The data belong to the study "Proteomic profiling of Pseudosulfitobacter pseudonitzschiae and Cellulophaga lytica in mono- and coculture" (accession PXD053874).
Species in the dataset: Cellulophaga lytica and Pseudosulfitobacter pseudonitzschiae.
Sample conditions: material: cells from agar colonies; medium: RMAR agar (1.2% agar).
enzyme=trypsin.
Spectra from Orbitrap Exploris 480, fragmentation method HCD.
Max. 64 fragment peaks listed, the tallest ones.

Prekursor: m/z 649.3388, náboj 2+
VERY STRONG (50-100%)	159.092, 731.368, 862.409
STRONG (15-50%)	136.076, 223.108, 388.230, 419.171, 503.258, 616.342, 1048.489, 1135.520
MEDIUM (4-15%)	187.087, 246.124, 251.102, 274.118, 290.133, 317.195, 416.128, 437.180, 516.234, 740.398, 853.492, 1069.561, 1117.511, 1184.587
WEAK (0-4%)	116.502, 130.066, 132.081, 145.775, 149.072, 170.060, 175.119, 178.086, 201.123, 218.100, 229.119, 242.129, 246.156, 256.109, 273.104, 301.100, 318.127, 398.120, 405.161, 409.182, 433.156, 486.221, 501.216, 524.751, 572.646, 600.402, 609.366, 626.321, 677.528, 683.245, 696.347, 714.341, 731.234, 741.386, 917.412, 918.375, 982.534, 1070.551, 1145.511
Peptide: IDSELMYSIVK
Confidence: 0.90
Modified residues: none
Calculated monoisotopic mass: 1296.6635 Da
Intensity explained: 10%
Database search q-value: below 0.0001
Protein: DUF2723 domain-containing protein (Celly_1849, F0RCH5)
Protein's organism: Cellulophaga lytica
Peak assignments: [(609.366, "y5"), (740.398, "y6"), (853.492, "y7"), (982.534, "y8"), (1069.561, "y9"), (1184.587, "y10"), (229.119, "b2"), (201.123, "a2"), (136.076, "immonium Y")]
Likely interfering peptide: YSWMDIDAAAR (2+, m/z 649.80): y1 175.119, y2 246.156, b2 251.102, y3 317.195, y4 388.230, b3 437.180, y5 503.258, y6 616.342, y7 731.368, y8 862.409, y9 1048.489, y10 1135.520